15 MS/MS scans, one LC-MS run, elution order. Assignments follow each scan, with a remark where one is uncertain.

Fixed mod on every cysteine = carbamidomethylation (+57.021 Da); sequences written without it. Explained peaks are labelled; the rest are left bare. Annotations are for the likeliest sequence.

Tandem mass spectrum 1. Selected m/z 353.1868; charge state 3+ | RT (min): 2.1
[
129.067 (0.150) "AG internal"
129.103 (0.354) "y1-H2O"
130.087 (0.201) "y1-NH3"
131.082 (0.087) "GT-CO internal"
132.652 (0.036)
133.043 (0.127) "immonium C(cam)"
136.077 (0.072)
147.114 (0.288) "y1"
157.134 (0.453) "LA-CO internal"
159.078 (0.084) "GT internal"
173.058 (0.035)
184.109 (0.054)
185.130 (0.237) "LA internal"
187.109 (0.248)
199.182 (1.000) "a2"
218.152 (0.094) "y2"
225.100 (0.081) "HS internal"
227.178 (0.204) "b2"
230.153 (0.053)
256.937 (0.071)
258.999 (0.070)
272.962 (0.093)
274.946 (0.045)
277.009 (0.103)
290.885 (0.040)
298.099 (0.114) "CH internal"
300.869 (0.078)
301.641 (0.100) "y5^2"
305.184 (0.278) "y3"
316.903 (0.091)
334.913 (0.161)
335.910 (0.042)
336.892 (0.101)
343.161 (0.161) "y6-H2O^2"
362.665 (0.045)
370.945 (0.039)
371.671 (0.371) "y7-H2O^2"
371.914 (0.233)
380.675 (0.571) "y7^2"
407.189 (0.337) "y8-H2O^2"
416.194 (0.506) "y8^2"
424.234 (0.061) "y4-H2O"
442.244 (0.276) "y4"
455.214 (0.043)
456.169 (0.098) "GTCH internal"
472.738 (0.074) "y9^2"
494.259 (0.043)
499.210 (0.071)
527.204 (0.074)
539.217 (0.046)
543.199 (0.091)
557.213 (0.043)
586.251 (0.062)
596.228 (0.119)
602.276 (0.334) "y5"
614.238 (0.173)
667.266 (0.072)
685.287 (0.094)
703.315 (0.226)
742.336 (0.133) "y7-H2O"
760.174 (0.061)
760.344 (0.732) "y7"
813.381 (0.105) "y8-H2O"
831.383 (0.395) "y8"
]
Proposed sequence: ILAGTCHSAK, confident, 99%
Chemical formula: C44H76N14O14S | Neutral mass: 1056.539 Da | Stretches of unproven order: G4-T5

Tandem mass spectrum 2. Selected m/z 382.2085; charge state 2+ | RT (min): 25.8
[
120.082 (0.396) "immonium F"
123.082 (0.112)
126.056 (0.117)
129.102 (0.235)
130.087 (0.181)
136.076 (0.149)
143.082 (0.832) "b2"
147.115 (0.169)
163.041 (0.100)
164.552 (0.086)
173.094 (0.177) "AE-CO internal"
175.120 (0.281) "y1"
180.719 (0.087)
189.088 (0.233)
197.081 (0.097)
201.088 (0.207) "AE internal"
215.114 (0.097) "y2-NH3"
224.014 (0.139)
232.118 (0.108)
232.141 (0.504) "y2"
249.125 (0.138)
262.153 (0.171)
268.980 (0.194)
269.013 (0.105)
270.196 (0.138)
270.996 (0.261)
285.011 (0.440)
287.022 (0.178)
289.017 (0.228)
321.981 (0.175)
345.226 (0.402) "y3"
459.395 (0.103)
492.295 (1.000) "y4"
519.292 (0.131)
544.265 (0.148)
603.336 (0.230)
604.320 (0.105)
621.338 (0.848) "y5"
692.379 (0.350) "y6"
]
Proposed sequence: AAEFLGR, confident, 99%
Chemical formula: C34H54N10O10 | Neutral mass: 762.402 Da | Stretches of unproven order: none

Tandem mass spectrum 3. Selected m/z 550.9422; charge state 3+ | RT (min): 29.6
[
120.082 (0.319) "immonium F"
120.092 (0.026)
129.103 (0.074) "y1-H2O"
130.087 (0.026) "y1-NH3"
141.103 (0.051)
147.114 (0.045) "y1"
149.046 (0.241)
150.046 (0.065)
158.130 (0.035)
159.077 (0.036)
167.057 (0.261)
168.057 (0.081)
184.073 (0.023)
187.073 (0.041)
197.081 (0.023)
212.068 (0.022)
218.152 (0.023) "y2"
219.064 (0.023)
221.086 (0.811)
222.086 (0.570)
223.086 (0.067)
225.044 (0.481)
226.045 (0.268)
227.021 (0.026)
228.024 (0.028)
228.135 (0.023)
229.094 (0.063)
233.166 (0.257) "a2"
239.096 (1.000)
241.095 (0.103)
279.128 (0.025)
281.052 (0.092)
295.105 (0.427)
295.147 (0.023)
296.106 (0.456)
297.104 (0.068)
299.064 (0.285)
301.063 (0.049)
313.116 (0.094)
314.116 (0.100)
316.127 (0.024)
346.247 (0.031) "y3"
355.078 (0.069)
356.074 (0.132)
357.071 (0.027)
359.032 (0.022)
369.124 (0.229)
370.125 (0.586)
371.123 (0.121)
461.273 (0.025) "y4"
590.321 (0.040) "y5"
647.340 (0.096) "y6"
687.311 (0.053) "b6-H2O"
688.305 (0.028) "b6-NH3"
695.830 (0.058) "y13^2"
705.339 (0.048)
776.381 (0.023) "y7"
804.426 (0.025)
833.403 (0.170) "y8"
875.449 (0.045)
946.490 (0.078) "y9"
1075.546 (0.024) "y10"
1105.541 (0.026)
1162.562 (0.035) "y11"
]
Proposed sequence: FINNSELGEGEDKAK, fairly confident, 90%
Chemical formula: C70H111N19O27 | Neutral mass: 1649.805 Da | Stretches of unproven order: F1-I2

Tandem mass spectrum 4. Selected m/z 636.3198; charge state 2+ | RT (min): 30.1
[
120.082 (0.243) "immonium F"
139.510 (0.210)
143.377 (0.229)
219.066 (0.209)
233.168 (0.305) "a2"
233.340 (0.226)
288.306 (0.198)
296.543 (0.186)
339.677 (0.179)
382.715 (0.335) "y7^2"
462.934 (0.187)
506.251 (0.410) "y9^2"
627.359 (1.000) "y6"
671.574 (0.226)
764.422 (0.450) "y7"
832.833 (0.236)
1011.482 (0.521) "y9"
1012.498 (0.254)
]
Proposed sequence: FLSCHGPLANR, fairly confident, 90%
Chemical formula: C55H86N18O15S | Neutral mass: 1270.625 Da | Stretches of unproven order: F1-L2, S3-C4, G6-R11

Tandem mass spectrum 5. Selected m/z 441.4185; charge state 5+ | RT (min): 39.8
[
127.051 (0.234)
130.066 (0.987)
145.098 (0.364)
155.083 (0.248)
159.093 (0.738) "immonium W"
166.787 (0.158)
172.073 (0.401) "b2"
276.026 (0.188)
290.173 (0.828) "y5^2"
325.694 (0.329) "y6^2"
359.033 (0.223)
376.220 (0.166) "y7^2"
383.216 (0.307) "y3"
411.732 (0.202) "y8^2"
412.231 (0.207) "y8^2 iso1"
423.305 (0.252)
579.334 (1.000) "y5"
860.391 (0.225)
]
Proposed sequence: GNLSHQENEWSVATAPVHAR, fairly confident, 90%
Chemical formula: C94H143N31O31 | Taxon: Arabidopsis thaliana | Neutral mass: 2202.056 Da | Stretches of unproven order: G1-N2, L3-V12, P16-V17, H18-R20

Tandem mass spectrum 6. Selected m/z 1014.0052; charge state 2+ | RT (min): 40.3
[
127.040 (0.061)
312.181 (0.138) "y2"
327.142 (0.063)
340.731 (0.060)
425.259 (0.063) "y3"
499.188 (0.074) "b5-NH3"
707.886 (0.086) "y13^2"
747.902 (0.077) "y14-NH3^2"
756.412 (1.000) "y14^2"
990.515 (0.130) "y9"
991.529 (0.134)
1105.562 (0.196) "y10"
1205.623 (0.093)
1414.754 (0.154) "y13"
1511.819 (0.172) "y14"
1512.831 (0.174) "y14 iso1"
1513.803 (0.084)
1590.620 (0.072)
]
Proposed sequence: TNGQDPPLVDGNGSLHLHR, fairly confident, 90%
Chemical formula: C85H135N29O29 | Neutral mass: 2025.996 Da | Stretches of unproven order: T1-D5, P7-V9, G11-H16, H18-R19

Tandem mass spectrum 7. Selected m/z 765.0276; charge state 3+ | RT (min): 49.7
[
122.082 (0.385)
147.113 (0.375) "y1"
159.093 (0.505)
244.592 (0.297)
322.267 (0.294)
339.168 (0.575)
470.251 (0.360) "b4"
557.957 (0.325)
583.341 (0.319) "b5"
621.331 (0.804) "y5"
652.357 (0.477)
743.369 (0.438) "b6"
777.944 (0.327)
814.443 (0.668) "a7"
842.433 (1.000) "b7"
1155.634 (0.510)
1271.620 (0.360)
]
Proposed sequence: RNAQLCVLAEDCNQPDYVK, fairly confident, 90%
Chemical formula: C95H153N29O33S2 | Taxon: Arabidopsis thaliana | Neutral mass: 2292.061 Da | Stretches of unproven order: R1-Q4, L8-Q14, P15-V18

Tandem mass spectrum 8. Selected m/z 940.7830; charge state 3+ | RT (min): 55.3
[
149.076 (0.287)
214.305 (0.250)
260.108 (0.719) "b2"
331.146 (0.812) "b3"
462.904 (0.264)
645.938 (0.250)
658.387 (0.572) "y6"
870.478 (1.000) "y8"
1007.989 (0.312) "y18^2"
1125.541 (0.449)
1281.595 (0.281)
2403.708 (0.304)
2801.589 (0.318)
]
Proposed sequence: MQALQAYYQQSSAQSHQPDSPIVSR, tentative, 60%
Neutral mass: 2819.327 Da

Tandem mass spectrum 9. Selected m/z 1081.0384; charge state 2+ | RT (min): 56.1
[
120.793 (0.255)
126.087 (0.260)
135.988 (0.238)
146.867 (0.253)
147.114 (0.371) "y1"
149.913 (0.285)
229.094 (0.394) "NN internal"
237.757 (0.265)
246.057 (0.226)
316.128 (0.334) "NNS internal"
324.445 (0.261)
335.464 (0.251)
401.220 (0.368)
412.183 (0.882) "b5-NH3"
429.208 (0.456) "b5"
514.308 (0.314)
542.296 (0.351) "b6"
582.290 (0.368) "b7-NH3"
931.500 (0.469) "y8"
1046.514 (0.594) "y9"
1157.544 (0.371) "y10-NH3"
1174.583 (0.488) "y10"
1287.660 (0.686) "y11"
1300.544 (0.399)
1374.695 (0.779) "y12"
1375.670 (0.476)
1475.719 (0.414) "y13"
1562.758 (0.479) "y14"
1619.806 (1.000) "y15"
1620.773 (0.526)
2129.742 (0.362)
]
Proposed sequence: ISGGNLGSTSLQDNNSQDLIK, confident, 99%
Chemical formula: C88H149N27O36 | Neutral mass: 2160.062 Da | Stretches of unproven order: I1-N5, N14-I20

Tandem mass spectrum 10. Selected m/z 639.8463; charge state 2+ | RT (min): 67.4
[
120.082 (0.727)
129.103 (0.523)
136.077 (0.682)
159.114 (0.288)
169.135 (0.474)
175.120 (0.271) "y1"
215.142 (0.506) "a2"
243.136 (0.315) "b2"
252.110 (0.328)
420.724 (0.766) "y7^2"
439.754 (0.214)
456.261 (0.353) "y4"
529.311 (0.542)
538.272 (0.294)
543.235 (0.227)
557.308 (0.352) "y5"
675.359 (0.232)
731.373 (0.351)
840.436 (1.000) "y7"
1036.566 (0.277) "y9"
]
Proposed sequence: EIPVPWTPPSR, confident, 99%
Chemical formula: C60H91N15O16 | Neutral mass: 1277.678 Da | Stretches of unproven order: E1-I2, P3-V4, P5-W6, P8-S10

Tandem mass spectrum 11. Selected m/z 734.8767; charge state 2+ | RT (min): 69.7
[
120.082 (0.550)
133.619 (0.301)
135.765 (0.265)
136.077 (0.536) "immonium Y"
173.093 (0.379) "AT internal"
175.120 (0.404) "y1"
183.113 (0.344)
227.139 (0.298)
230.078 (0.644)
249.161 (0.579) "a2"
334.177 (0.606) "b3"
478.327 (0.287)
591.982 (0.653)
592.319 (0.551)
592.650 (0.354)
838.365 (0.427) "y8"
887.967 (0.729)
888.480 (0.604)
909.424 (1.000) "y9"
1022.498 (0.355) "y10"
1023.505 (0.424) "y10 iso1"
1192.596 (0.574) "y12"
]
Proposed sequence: YLGLLATGMTADSR, fairly confident, 90%
Chemical formula: C63H105N17O21S | Neutral mass: 1467.739 Da | Stretches of unproven order: Y1-L2, T7-S13

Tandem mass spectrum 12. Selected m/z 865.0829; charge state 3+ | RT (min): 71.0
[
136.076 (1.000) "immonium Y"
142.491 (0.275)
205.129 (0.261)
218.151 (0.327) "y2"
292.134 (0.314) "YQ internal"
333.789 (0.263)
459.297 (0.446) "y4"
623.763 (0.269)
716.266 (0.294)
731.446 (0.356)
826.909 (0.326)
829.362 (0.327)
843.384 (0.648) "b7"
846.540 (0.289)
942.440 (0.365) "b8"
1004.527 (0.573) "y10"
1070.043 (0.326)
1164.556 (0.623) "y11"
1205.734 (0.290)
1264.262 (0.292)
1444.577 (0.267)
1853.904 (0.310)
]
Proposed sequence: ILQEDEDVPVYQCGGCSAILQAK, fairly confident, 90%
Chemical formula: C110H177N29O39S2 | Taxon: Arabidopsis thaliana | Neutral mass: 2592.227 Da | Stretches of unproven order: I1-D7, P9-Q12, G14-I19, L20-Q21, A22-K23

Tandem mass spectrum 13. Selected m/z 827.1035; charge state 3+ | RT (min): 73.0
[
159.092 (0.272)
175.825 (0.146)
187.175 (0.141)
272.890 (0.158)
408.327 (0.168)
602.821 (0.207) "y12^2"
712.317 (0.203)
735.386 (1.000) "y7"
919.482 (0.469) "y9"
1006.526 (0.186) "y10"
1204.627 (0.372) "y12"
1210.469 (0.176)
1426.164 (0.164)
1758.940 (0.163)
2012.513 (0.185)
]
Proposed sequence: VSPASILASPSPPAPTSPSSSSISVR, tentative, 60%
Neutral mass: 2478.289 Da

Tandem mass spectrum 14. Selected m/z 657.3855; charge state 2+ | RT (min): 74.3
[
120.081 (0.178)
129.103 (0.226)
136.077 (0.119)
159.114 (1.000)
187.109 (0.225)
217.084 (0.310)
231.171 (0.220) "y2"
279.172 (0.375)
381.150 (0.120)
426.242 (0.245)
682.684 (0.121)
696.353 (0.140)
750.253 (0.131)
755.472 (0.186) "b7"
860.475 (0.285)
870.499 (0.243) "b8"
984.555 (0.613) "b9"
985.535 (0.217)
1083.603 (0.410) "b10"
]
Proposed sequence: KITEALVDNVVL, fairly confident, 90%
Chemical formula: C59H104N14O19 | Neutral mass: 1312.756 Da | Stretches of unproven order: K1-V7, V11-L12

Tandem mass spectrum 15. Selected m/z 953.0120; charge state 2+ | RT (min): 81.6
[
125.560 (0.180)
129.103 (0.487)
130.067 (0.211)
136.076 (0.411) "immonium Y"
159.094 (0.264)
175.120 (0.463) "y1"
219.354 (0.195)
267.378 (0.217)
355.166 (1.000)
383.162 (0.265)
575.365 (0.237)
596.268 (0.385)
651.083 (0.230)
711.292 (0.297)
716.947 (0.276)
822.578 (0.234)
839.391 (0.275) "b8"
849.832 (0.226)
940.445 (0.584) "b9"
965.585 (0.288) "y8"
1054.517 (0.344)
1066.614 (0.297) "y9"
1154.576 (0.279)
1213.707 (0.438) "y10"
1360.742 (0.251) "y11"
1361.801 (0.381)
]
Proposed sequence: IGESSAFFTYVKSTVLR, fairly confident, 90%
Chemical formula: C88H137N21O26 | Neutral mass: 1904.009 Da | Stretches of unproven order: I1-A6, Y10-L16

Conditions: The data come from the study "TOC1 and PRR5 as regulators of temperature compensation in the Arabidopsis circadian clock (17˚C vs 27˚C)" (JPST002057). The sample under study is from Arabidopsis thaliana. Protein cleavage by trypsin. Spectra were acquired by HCD fragmentation; the instrument was Orbitrap Exploris 480.